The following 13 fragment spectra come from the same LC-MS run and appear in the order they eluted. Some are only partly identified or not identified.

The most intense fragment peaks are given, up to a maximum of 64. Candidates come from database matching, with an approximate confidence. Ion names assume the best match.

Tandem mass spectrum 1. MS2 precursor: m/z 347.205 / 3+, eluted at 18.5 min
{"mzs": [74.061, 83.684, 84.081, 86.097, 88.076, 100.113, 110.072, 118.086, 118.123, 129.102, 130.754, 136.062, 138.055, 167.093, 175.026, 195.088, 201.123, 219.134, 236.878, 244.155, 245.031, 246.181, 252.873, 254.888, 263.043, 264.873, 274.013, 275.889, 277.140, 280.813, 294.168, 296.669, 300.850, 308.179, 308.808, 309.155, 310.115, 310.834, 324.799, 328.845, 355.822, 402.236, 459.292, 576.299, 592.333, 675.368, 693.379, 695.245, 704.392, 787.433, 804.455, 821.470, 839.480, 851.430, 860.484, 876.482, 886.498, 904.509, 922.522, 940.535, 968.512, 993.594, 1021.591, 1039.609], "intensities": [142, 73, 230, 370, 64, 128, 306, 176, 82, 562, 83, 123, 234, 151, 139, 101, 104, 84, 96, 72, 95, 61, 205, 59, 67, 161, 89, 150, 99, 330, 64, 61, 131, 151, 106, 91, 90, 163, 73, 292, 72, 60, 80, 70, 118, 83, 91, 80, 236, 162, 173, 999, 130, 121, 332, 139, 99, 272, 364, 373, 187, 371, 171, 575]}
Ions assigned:
- y1+ +V, 118.086
- y2+ +T, 219.134
- b2+ +HR, 294.168
- b5+ +IGQ, 592.333
- b5++, 296.669
- b6+ +T, 693.379
- b7+ +K, 821.470
- b8+ +T, 922.522
- y2-H2O+, 201.123
- y6-H2O++, 308.179
- b2-NH3+, 277.140
- b6-H2O+, 675.368
- b7-NH3+, 804.455
- b7-H2O++, 402.236
- b8-H2O+, 904.509
- Imm-T, 74.061
- Imm-K-NH3, 84.081
- Imm-L/I, 86.097
- Imm-H, 110.072
Hits:
  HRIGQTKTV - very high
Monoisotopic mass: 1038.5934 Da; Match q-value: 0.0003; Taxon: Homo sapiens; Precursor neutral mass: 1038.593 Da; Stretches of unproven order: H1-R2, I3-Q5

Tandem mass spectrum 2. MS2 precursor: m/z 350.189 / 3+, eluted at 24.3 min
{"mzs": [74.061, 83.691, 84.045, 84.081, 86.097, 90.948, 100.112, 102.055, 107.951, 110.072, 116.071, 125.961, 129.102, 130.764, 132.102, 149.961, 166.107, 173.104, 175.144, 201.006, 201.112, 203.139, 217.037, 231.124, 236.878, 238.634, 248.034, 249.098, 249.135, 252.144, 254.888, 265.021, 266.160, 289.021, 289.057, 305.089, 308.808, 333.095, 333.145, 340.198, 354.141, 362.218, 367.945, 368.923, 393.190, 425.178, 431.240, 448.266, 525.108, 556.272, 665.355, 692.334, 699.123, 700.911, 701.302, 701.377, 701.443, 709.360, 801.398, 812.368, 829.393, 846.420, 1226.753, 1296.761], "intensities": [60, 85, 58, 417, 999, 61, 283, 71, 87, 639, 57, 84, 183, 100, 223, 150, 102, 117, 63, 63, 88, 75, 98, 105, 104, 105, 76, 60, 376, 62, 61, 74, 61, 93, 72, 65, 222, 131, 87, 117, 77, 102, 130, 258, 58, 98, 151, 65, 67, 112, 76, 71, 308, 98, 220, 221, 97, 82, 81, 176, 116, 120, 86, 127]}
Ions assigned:
- y1+ +L, 132.102
- y2+ +A, 203.139
- y3+ +H, 340.198
- y5+ +SE, 556.272
- b2+ +KH, 266.160
- b6+, 709.360
- b7+ +H, 846.420
- b2-NH3+, 249.135
- b3-NH3+, 362.218
- b4-NH3++, 238.634
- b6-NH3+, 692.334
- b7-NH3+, 829.393
- internal SEH, 354.141
- internal SEHA, 425.178
- Imm-E-H2O, 84.045
- Imm-K-NH3, 84.081
- Imm-L/I, 86.097
- Imm-E, 102.055
- Imm-H, 110.072
Hits:
  KHLNSEHAL - very high
Monoisotopic mass: 1047.5461 Da; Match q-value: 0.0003; Taxon: Homo sapiens; Precursor neutral mass: 1047.545 Da; Stretches of unproven order: K1-H2, L3-N4, S5-E6

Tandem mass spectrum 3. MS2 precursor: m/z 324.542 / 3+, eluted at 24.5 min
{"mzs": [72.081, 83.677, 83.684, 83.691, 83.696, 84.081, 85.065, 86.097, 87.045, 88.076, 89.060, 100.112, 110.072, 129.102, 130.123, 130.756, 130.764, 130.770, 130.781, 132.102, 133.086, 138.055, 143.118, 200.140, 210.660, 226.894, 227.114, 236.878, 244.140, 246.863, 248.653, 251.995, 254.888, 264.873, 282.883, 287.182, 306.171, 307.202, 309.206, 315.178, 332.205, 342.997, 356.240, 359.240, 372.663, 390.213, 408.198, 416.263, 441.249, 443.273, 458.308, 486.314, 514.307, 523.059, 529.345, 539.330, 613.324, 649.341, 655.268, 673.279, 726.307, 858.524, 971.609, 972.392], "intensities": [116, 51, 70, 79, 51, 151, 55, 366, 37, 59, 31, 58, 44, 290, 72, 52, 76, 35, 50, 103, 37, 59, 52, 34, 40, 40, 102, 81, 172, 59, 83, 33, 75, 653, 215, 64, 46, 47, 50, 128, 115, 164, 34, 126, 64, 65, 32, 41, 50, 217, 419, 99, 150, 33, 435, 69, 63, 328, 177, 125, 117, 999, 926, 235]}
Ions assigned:
- y1+ +L, 132.102
- y3+ +RA, 359.240
- y4+ +V, 458.308
- y5+ +A, 529.345
- b2+ +SR, 244.140
- b3+ +A, 315.178
- b4+ +K, 443.273
- b5+ +A, 514.307
- b2-NH3+, 227.114
- b5-H2O++, 248.653
- a3+, 287.182
- a5+, 486.314
- p+, 971.609
- internal RAK, 356.240
- Imm-V, 72.081
- Imm-K-NH3, 84.081
- Imm-L/I, 86.097
Hits:
  SRAKAVRAL - very high
Monoisotopic mass: 970.6036 Da; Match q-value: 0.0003; Precursor neutral mass: 970.604 Da; Stretches of unproven order: S1-R2, R7-A8

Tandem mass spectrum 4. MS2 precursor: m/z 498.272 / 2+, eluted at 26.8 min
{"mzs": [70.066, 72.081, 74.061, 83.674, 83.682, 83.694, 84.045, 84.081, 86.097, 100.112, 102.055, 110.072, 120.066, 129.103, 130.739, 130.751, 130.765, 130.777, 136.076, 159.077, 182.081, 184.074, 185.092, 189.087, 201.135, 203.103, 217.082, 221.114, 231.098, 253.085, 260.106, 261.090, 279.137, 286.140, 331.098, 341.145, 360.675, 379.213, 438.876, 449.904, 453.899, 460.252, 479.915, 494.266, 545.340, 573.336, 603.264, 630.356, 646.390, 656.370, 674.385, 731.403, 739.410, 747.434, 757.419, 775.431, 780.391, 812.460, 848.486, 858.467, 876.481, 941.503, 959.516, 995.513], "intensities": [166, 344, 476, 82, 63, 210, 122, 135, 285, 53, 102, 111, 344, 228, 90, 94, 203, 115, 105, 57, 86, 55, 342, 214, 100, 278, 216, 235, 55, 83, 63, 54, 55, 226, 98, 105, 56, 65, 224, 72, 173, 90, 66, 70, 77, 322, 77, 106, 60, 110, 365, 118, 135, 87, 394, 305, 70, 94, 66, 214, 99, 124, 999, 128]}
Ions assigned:
- y1+ +T, 120.066
- y2+ +T, 221.114
- b4+, 460.252
- b5+ +I, 573.336
- b6+ +T, 674.385
- b7+ +T, 775.431
- b8+ +T, 876.481
- y1-H2O+, 102.055
- y2-H2O+, 203.103
- b6-H2O+, 656.370
- b7-H2O+, 757.419
- b7-H2O++, 379.213
- b8-H2O+, 858.467
- a1+, 74.061
- a5+, 545.340
- a6+, 646.390
- a7+, 747.434
- a8+, 848.486
- Imm-L/I, 86.097
Hits:
  TRTTITTTT - high
  RTTITTTTT - very low
The evidence is split between these peptides.
Monoisotopic mass: 994.5295 Da; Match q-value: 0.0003; Taxon: Homo sapiens; Precursor neutral mass: 994.529 Da; Stretches of unproven order: T1-T4

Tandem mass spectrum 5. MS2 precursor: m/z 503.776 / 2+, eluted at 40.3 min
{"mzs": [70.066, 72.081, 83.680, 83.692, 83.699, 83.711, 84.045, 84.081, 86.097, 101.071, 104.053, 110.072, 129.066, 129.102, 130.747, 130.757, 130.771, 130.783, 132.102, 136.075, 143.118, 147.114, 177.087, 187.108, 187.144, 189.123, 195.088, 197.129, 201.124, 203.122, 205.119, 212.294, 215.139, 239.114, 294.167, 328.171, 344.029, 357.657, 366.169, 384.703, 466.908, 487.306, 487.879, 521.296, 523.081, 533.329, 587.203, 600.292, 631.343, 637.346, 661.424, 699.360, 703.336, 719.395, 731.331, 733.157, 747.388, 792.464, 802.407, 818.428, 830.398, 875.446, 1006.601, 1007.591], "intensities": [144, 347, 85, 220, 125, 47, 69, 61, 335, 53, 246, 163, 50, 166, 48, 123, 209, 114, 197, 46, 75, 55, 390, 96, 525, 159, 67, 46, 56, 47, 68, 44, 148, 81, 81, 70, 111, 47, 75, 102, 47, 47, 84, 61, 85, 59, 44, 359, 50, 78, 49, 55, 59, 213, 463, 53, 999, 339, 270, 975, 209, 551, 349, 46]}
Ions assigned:
- y1+ +L, 132.102
- y2+ +G, 189.123
- y7+, 600.292
- b2+ +HR, 294.167
- b5+ +LGG, 521.296
- b7+ +PE, 747.388
- b8+ +A, 818.428
- b9+ +G, 875.446
- a7+, 719.395
- Imm-P, 70.066
- Imm-E-H2O, 84.045
- Imm-L/I, 86.097
- Imm-H, 110.072
Hits:
  HRLGGPEAGL - very high
Monoisotopic mass: 1005.5356 Da; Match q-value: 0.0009; Taxon: Homo sapiens; Precursor neutral mass: 1005.537 Da; Stretches of unproven order: H1-R2, P6-E7

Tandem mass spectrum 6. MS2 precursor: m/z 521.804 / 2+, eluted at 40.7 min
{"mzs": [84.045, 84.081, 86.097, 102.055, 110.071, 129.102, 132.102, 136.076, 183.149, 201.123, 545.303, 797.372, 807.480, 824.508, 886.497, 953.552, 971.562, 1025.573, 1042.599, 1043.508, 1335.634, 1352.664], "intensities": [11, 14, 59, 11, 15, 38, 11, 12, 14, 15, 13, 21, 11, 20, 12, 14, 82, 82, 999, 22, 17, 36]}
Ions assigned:
- y5+, 545.303
- y8+ +LVE, 886.497
- b7+, 824.508
- b8+ +E, 953.552
- b7-NH3+, 807.480
- p+, 1042.599
- Imm-E-H2O, 84.045
- Imm-L/I, 86.097
- Imm-E, 102.055
Hits:
  RLVEGLREA - high
Monoisotopic mass: 1041.5931 Da; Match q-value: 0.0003; Taxon: Homo sapiens; Precursor neutral mass: 1041.593 Da; Stretches of unproven order: L2-E4, G5-R7

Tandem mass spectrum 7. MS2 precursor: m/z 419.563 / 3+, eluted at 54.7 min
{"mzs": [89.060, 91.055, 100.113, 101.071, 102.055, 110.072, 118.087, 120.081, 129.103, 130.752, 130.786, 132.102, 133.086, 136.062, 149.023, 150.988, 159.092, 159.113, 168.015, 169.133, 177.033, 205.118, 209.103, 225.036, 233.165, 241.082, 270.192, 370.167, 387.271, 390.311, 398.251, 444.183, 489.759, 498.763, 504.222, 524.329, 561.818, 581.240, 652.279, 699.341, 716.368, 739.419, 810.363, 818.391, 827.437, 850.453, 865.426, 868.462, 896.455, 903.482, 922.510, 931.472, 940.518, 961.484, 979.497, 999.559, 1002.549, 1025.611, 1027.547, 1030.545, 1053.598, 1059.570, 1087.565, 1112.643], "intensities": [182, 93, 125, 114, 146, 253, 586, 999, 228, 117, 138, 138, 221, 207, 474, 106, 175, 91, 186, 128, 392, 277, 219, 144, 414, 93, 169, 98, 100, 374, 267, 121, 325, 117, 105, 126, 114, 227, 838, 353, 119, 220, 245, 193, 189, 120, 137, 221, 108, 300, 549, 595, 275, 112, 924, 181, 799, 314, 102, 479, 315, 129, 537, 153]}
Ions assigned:
- y1+ +L, 132.102
- y3+ +VR, 387.271
- y4+ +H, 524.329
- y6+ +NT, 739.419
- y7+ +E, 868.462
- y8++ +Q, 498.763
- y2-H2O+, 270.192
- y7-H2O+, 850.453
- y8-NH3+, 979.497
- y8-H2O++, 489.759
- a2+, 233.165
- Imm-Q, 101.071
- Imm-E, 102.055
- Imm-H, 110.072
- Imm-F, 120.081
Hits:
  FLQENTHVRL - very high
Monoisotopic mass: 1255.6673 Da; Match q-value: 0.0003; Precursor neutral mass: 1255.667 Da; Stretches of unproven order: F1-L2, N5-T6, V8-R9

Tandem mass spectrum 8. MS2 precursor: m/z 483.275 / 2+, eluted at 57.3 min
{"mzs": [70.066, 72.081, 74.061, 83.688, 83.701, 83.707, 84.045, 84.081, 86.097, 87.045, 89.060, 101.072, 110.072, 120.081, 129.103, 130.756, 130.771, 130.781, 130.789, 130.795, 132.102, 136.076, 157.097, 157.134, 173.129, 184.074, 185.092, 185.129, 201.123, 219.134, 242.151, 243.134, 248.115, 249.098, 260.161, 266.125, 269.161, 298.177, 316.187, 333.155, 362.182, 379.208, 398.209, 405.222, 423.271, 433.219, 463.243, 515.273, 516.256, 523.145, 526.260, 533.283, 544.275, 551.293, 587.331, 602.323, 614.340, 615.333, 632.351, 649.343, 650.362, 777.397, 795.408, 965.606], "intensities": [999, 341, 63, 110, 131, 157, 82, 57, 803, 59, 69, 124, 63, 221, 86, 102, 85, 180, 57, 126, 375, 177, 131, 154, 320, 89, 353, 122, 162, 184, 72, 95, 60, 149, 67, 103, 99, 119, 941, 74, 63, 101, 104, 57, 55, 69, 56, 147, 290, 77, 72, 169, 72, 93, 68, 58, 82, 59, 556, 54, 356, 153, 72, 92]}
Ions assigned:
- y1+ +L, 132.102
- y2+ +S, 219.134
- y3+ +P, 316.187
- b2+ +QH, 266.125
- b3+ +I, 379.208
- b5+ +AT, 551.293
- b6+ +V, 650.362
- y2-H2O+, 201.123
- y3-H2O+, 298.177
- b2-H2O+, 248.115
- b2-NH3+, 249.098
- b3-NH3+, 362.182
- b4-NH3+, 433.219
- b5-H2O+, 533.283
- b6-H2O+, 632.351
- a1+, 101.072
- internal PS-CO, 157.097
- internal IA-CO, 157.134
- internal PS, 185.092
- internal IA, 185.129
- Imm-P, 70.066
- Imm-V, 72.081
- Imm-T, 74.061
- Imm-Q-NH3, 84.045
- Imm-L/I, 86.097
- Imm-H, 110.072
Hits:
  QHIATVPSL - very high
Monoisotopic mass: 964.5342 Da; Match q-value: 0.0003; Taxon: Homo sapiens; Precursor neutral mass: 964.535 Da; Stretches of unproven order: Q1-H2, A4-T5

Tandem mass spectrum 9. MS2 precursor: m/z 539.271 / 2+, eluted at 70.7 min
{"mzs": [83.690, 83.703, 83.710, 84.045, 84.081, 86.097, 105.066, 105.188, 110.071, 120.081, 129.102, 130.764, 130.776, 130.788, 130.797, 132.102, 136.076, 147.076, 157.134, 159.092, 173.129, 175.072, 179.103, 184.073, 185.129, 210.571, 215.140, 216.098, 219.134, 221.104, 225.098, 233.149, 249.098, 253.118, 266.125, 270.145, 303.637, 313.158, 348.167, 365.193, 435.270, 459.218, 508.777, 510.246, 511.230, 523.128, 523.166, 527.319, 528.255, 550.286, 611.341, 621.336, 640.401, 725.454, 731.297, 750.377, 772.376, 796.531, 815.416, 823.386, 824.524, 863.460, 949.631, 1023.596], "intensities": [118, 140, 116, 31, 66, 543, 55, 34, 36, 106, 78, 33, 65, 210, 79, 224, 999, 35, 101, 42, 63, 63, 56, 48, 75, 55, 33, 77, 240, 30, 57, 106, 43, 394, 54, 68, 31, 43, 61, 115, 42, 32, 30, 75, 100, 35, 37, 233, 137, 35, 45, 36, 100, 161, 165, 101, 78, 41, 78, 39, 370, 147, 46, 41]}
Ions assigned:
- y1+ +L, 132.102
- y2+ +S, 219.134
- y5+ +PFS, 550.286
- b2+ +QH, 266.125
- b3+ +V, 365.193
- b4+ +Y, 528.255
- b5++ +P, 313.158
- b6+ +F, 772.376
- b2-NH3+, 249.098
- b3-NH3+, 348.167
- b4-H2O+, 510.246
- b4-NH3+, 511.230
- internal SS-CO, 147.076
- internal SS, 175.072
- Imm-Q-NH3, 84.045
- Imm-L/I, 86.097
- Imm-H, 110.071
- Imm-F, 120.081
- Imm-Y, 136.076
Hits:
  QHVYPFSSL - very high
Monoisotopic mass: 1076.5291 Da; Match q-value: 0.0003; Taxon: Homo sapiens; Precursor neutral mass: 1076.527 Da; Stretches of unproven order: Q1-H2

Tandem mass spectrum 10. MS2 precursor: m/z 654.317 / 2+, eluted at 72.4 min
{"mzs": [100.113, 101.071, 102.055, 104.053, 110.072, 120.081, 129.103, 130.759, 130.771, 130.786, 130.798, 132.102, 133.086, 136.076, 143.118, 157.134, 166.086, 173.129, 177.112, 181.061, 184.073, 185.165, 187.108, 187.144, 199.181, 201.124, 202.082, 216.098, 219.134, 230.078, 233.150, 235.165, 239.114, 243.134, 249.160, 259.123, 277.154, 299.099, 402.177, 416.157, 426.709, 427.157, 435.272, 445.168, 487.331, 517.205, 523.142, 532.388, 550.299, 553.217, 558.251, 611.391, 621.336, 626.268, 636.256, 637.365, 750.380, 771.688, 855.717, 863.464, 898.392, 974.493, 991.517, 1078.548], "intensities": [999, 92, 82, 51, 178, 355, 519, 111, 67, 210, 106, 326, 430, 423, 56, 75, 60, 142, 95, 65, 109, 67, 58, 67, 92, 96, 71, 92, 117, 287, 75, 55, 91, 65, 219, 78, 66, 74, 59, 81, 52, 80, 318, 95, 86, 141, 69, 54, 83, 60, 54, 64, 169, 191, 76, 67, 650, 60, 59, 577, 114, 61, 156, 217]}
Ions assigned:
- y1+ +L, 132.102
- y3+ +FR, 435.272
- y4+ +D, 550.299
- y5+ +A, 621.336
- y6+ +E, 750.380
- y7+ +I, 863.464
- y8+ +Q, 991.517
- y9+ +S, 1078.548
- b2+ +ND, 230.078
- b4+ +SQ, 445.168
- b5+ +I, 558.251
- y8-NH3+, 974.493
- b3-H2O+, 299.099
- b4-H2O+, 427.157
- a2+, 202.082
- Imm-Q, 101.071
- Imm-E, 102.055
- Imm-F, 120.081
Hits:
  NDSQIEADFRL - very high
Monoisotopic mass: 1306.6153 Da; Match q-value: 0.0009; Taxon: Homo sapiens; Precursor neutral mass: 1306.619 Da; Stretches of unproven order: N1-D2, F9-R10

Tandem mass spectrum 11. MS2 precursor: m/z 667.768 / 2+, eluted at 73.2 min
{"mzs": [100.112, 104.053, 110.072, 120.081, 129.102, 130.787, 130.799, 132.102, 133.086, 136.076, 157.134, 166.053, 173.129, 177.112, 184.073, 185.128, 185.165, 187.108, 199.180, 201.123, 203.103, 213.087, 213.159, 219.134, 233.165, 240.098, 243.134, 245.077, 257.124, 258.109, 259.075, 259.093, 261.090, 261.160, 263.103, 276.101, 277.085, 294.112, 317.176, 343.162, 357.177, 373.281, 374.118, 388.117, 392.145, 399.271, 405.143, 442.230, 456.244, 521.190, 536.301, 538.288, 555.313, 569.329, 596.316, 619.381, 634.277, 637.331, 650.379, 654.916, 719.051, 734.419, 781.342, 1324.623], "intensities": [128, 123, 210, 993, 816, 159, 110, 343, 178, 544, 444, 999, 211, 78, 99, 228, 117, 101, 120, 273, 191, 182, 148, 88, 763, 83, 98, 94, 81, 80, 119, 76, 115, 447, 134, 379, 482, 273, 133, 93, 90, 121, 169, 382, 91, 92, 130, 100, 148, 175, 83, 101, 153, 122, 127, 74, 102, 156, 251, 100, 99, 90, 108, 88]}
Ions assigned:
- y1+ +M[Oxidation], 166.053
- y2+ +Q, 294.112
- b2+ +FL, 261.160
- b6+, 781.342
- y2-H2O+, 276.101
- y2-NH3+, 277.085
- y3-H2O+, 405.143
- b5-H2O+, 634.277
- a2+, 233.165
- internal DEE, 374.118
- internal FDE, 392.145
- internal FDEE, 521.190
- Imm-M, 104.053
- Imm-F, 120.081
Hits:
  FLFDEEMEQM[Oxidation] - high
Monoisotopic mass: 1333.5206 Da; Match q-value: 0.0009; Taxon: Homo sapiens; Precursor neutral mass: 1333.521 Da; Stretches of unproven order: F1-L2, F3-E6, M7-E8

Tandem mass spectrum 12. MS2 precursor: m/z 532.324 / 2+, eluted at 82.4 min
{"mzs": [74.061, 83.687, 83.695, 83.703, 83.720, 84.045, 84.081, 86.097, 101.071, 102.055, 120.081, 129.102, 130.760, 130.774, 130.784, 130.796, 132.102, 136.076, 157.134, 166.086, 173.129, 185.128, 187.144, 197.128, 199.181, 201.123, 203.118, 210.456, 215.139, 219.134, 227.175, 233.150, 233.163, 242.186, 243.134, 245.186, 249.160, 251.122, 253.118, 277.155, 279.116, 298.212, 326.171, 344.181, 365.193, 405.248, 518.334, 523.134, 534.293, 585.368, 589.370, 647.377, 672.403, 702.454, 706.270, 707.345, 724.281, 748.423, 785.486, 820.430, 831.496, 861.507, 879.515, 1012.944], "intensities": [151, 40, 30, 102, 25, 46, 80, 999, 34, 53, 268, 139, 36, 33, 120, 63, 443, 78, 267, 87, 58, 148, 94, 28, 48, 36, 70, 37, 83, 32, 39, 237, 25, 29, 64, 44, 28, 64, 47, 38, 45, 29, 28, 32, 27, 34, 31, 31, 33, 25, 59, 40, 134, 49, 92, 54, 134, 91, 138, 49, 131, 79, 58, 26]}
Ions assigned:
- y1+ +L, 132.102
- y2+ +T, 233.150
- y7+, 879.515
- b2+ +AL, 185.128
- b3+ +L, 298.212
- b5+ +KY, 589.370
- b6+ +I, 702.454
- b7+ +E, 831.496
- y2-H2O+, 215.139
- y3-H2O+, 344.181
- y6-H2O+, 748.423
- y7-H2O+, 861.507
- a2+, 157.134
- internal LL-CO, 199.181
- internal LL, 227.175
- internal LK, 242.186
- internal IE, 243.134
- internal YI-CO, 249.160
- internal YI, 277.155
- internal LKY, 405.248
- internal LLKY, 518.334
- internal KYIE, 534.293
- Imm-T, 74.061
- Imm-E-H2O, 84.045
- Imm-K-NH3, 84.081
- Imm-L/I, 86.097
- Imm-E, 102.055
- Imm-Y, 136.076
Hits:
  ALLKYIETL - moderate
  AILKYIETL - very low
The I/L forms fit the peaks equally well.
Precursor neutral mass: 1062.633 Da

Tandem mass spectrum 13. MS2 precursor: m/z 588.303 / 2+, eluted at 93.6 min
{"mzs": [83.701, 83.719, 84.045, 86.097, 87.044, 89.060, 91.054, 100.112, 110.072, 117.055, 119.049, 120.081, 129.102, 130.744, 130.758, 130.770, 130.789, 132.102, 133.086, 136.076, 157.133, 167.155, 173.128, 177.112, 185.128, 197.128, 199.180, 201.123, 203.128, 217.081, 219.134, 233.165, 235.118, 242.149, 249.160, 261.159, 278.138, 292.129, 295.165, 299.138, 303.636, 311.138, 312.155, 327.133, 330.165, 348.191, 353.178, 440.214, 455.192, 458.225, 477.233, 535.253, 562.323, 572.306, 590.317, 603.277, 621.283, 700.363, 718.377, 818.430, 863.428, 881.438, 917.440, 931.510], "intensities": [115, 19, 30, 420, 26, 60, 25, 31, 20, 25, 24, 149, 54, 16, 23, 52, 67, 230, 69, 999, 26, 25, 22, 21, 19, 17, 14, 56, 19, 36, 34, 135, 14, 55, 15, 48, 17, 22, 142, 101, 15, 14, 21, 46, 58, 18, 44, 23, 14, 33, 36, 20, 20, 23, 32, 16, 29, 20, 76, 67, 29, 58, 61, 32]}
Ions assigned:
- y1+ +L, 132.102
- y2+ +Y, 295.165
- y3+ +Y, 458.225
- b2+ +FL, 261.159
- b3+ +S, 348.191
- b4+ +E, 477.233
- b5+ +L, 590.317
- b6+ +Q, 718.377
- b7+ +Y, 881.438
- y3-H2O+, 440.214
- b5-H2O+, 572.306
- b6-H2O+, 700.363
- b7-H2O+, 863.428
- a2+, 233.165
- a5+, 562.323
- internal LS-CO, 173.128
- internal LS, 201.123
- internal SE, 217.081
- internal LQ, 242.149
- internal QY, 292.129
- internal YY-CO, 299.138
- internal LSE-H2O, 312.155
- internal YY, 327.133
- internal LSE, 330.165
- internal QYY, 455.192
- Imm-E-H2O, 84.045
- Imm-L/I, 86.097
- Imm-F, 120.081
- Imm-Y, 136.076
Hits:
  FLSELQYYL - very high
Monoisotopic mass: 1174.5910 Da; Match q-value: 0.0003; Taxon: Homo sapiens; Precursor neutral mass: 1174.591 Da; Stretches of unproven order: F1-L2

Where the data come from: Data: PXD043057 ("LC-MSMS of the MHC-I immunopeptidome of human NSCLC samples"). Sample source (organism): Homo sapiens. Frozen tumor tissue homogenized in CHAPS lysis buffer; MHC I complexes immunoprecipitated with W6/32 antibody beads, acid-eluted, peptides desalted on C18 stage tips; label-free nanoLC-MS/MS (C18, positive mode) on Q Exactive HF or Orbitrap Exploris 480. Conditions of this sample: material: lung tumor tissue; clinical group: non-small cell lung carcinoma; extract: MHC class I immunoprecipitation (W6/32), eluted peptides. Protease digestion: not performed.